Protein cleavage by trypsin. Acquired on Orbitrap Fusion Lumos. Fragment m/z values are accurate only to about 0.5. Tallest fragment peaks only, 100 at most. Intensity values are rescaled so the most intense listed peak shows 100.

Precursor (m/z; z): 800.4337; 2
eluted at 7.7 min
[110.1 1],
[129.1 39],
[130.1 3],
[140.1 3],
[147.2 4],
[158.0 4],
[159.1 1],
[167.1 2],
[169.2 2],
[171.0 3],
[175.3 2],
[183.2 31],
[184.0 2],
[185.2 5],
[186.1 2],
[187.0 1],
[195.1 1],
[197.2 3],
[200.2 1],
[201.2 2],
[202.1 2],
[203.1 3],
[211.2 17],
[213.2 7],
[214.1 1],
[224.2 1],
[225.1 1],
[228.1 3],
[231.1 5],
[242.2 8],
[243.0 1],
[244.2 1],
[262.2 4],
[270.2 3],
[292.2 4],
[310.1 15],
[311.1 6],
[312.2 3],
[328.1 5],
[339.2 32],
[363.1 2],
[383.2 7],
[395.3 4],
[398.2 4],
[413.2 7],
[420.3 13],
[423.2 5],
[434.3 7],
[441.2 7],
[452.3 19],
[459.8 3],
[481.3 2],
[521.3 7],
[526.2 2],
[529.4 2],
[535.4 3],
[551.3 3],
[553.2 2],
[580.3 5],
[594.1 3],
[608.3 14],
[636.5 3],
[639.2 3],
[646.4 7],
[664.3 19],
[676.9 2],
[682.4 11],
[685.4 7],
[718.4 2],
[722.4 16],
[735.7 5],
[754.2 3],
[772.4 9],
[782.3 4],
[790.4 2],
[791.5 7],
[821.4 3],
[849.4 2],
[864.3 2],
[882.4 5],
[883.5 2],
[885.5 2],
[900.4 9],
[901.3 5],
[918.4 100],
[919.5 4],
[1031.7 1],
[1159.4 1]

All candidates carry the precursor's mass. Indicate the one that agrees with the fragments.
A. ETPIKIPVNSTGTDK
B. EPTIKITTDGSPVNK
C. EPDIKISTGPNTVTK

Answer: A

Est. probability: 99%
Fragment ions: 147.2 -> y1, 262.2 -> y2, 420.3 -> y4, 521.3 -> y5, 608.3 -> y6, 722.4 -> y7, 821.4 -> y8, 918.4 -> y9, 459.8 -> y9++, 580.3 -> y11++, 231.1 -> b2, 328.1 -> b3, 441.2 -> b4, 682.4 -> b6, 129.1 -> y1-H2O, 900.4 -> y9-H2O, 213.2 -> b2-H2O, 310.1 -> b3-H2O, 423.2 -> b4-H2O, 551.3 -> b5-H2O, 664.3 -> b6-H2O, 203.1 -> a2, 413.2 -> a4, 791.5 -> parent-H2O++, 901.3 -> y9-H2O isotope, 919.5 -> y9 isotope